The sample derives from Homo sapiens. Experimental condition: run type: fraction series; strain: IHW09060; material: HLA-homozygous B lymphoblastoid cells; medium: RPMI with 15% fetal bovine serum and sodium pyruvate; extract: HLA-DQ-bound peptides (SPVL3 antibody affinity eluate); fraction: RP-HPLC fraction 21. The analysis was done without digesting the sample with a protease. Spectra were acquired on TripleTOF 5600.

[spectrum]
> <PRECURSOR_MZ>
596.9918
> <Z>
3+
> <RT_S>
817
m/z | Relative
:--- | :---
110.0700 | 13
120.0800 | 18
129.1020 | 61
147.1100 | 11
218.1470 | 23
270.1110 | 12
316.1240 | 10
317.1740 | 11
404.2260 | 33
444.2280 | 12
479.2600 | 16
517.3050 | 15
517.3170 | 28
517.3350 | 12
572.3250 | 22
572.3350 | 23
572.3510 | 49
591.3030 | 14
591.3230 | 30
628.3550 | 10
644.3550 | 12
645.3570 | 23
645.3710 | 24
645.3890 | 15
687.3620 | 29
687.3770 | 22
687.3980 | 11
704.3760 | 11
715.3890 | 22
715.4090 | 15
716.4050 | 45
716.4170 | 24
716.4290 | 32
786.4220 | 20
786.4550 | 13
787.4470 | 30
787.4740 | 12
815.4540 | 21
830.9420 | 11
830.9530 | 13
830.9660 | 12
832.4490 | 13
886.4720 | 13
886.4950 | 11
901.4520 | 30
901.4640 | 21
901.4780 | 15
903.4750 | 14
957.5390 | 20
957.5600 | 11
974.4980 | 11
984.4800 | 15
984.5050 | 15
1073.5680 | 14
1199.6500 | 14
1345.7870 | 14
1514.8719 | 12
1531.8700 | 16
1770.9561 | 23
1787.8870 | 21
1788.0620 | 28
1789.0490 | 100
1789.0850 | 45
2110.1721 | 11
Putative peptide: KEWFLQAAKDPSAVAK
Confidence in the match: firm
PTMs: none
Explained intensity: 32%
Backbone bonds with an ion: 12 of 15
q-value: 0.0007
Source protein: Glucose-6-phosphate isomerase (GPI, P06744)
Residues: 226-241
Protein's organism: Homo sapiens
Neutral mass: 1787.954 Da
Order taken from the database: P11-V14
Matched peaks: immonium F = 120.0800, y1-18 = 129.1020, y1 = 147.1100, y2 = 218.1470, b3 = 444.2280, y10^2+ = 479.2600, y6 = 572.3350, b4 = 591.3030, parent-17^3+ = 591.3230, y7 = 687.3620, b5 = 704.3760, b14^2+ = 786.4220, y8 = 815.4540, y15^2+ = 830.9420, b6 = 832.4490, b7-17 = 886.4720, y9 = 886.4950, b7 = 903.4750, y10 = 957.5390, b8 = 974.4980, b10-18 = 1199.6500, y13 = 1345.7870, y14 = 1531.8700